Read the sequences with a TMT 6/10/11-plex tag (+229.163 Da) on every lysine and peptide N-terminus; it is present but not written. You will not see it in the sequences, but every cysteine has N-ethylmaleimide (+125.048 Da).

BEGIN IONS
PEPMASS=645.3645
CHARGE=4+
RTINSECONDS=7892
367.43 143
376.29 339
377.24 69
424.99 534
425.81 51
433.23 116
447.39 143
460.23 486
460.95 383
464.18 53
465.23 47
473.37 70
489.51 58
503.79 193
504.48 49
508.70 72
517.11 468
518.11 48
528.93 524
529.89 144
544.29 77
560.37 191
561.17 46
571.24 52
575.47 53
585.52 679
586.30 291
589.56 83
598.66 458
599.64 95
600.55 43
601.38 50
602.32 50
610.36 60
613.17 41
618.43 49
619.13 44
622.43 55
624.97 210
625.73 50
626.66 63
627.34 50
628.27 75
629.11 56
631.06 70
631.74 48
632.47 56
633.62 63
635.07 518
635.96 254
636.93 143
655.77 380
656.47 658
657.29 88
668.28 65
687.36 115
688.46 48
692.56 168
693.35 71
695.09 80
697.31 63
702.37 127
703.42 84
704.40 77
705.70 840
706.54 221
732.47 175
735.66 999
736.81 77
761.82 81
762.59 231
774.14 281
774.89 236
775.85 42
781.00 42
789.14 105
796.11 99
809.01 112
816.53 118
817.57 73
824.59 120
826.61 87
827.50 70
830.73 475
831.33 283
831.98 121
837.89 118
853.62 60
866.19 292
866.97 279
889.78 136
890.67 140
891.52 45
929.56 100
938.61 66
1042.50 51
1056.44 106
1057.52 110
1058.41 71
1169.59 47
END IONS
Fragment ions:
- 367.43: y2++
- 376.29: y1
- 377.24: y1 13C
- 424.99: y3++
- 460.23: y4++
- 517.11: y5++
- 528.93: b6++
- 585.52: b7++
- 598.66: y6++
- 635.07: b8++
- 655.77: y7++
- 692.56: b9++
- 702.37: b3
- 705.70: y8++
- 761.82: y9++
- 774.14: b10++
- 826.61: y10++
- 830.73: b11++
- 866.19: b12++
- 890.67: y11++
- 1056.44: b6
- 1169.59: b7
Top hit: LMCPQEIVDYIADKK
How sure: 0.99
Elemental formula: C108[13C]12H195N22[15N]3O32S2
Calculated mass: 2577.4155 Da
Error: +5.2 ppm
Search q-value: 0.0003
From protein: Acyl carrier protein, mitochondrial (Ndufab1, Q9CR21)
Position in protein: 138-152
Taxon: Mus musculus
Order taken from the database: L1-C3

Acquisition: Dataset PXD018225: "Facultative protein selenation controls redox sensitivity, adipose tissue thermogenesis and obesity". organism=Mus musculus. The proteins were cleaved with trypsin. Spectra from LTQ Orbitrap Velos, fragmentation method CID. Fragment masses are of low resolution, good to about 0.5 m/z.